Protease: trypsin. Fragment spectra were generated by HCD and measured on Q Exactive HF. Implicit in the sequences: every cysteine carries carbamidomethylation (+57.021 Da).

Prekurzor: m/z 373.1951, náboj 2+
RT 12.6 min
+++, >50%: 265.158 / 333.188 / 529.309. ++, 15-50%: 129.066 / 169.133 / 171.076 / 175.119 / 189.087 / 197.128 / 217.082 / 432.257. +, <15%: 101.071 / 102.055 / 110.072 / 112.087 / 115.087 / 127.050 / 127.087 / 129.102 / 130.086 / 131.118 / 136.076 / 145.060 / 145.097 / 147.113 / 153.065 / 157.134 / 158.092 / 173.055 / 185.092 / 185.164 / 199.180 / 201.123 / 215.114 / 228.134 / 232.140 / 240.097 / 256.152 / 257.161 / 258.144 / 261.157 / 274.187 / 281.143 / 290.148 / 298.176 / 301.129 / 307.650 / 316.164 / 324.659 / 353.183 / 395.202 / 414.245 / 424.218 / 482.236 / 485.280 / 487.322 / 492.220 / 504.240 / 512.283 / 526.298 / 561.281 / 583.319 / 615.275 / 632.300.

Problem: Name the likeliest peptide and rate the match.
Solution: {"TDPVTGR": "confident"}

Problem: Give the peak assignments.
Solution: 112.087 is Imm-R-NH3; 158.092 is y1-NH3; 169.133 is int(PV-CO); 175.119 is y1; 189.087 is a2; 197.128 is int(PV); 201.123 is int(VT); 215.114 is y2-NH3; 217.082 is b2; 232.140 is y2; 256.152 is y5-H2O++; 258.144 is int(VTG); 265.158 is y5++; 298.176 is int(PVT); 316.164 is y3-NH3; 333.188 is y3; 414.245 is y4-H2O; 432.257 is y4; 512.283 is y5-NH3; 529.309 is y5

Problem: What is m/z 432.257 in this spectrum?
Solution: m/z 432.257 is y4: the last 4 residues (VTGR), charge 1+.